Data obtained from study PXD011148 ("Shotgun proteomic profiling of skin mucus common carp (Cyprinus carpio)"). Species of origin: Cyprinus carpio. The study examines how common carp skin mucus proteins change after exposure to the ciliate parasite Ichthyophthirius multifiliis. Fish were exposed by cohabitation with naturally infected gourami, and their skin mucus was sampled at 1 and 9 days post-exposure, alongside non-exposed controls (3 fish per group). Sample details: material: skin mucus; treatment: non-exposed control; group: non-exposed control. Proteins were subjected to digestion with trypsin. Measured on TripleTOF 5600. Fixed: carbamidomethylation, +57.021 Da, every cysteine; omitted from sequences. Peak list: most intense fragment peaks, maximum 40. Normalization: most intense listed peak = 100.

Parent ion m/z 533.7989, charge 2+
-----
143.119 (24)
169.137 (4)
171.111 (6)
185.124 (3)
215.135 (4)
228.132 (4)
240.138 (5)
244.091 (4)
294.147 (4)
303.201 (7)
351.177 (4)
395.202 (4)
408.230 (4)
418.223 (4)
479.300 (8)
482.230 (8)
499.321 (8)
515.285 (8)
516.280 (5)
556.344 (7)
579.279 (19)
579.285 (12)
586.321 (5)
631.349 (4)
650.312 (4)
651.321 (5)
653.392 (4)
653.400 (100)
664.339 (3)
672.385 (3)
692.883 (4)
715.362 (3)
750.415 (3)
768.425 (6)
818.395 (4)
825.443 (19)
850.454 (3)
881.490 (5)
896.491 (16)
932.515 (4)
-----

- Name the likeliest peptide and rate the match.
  {"GLAGDPGPVGVK": "99%"}

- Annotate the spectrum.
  [(303.201, "y3"), (499.321, "y5"), (556.344, "y6"), (653.400, "y7"), (768.425, "y8"), (825.443, "y9"), (896.491, "y10"), (171.111, "b2"), (750.415, "y8-H2O"), (143.119, "a2"), (244.091, "AGD internal")]

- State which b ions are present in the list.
  b2.